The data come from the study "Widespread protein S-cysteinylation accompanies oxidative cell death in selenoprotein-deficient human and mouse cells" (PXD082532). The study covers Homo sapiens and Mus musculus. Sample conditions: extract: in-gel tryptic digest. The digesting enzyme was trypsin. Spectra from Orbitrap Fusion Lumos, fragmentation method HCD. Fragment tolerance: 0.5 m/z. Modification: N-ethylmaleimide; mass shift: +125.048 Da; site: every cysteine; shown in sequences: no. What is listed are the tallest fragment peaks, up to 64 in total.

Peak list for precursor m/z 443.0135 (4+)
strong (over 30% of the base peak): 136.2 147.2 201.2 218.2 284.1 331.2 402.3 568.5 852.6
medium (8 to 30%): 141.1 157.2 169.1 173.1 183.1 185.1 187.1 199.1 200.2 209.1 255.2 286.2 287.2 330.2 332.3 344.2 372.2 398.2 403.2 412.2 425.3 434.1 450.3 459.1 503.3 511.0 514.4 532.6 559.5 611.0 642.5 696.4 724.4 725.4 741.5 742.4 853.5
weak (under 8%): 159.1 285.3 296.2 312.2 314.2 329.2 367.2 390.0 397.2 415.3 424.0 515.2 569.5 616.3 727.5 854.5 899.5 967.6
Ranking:
- EVFRPLKPADLTALAK (near certain, 99%)
Molecular formula: C82H137N21O22
Mass error: +0.1 ppm
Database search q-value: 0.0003
Observed mass: 1768.025 Da
Order not shown by the fragments: E1-K7, A9-D10
Peak annotations: y1+ 147.2, a2+ 201.2, y2+ 218.2, y3-NH3+ 314.2, y3+ 331.2, y4+ 402.3, y4+ isotope 403.2, y9++ 450.3, y5+ 503.3, b9-H2O++ 511.0, y10++ or y14+++ 514.4, b10-H2O++ 568.5, y6+ 616.3, b6-H2O+ 724.4, b7-H2O+ 852.6, y9+ 899.5, b8+ 967.6